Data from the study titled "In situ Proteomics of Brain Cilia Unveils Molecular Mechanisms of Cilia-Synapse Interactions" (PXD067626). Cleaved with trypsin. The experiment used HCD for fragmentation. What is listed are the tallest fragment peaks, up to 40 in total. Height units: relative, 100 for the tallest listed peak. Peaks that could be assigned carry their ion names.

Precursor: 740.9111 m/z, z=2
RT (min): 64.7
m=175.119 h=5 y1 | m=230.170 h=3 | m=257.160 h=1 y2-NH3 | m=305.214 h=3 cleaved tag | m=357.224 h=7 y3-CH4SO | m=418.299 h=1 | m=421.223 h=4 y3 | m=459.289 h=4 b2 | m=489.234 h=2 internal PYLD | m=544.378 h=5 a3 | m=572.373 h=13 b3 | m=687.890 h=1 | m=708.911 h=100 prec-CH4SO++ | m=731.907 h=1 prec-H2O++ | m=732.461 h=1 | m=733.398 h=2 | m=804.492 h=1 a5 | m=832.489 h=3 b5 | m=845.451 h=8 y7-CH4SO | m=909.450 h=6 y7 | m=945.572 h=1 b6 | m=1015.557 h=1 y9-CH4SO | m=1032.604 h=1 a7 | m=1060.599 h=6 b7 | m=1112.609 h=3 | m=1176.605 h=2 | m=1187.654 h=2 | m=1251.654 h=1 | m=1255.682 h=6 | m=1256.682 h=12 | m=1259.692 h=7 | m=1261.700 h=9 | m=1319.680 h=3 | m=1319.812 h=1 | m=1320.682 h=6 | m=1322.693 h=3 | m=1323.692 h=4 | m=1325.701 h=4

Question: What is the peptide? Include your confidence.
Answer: {"[TMTpro]-PGLPYLDM[Oxidation]VR": "99%"}

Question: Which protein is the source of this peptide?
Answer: Delta-aminolevulinic acid dehydratase (Alad, P10518), residues 253 to 262.

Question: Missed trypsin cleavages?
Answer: There are none.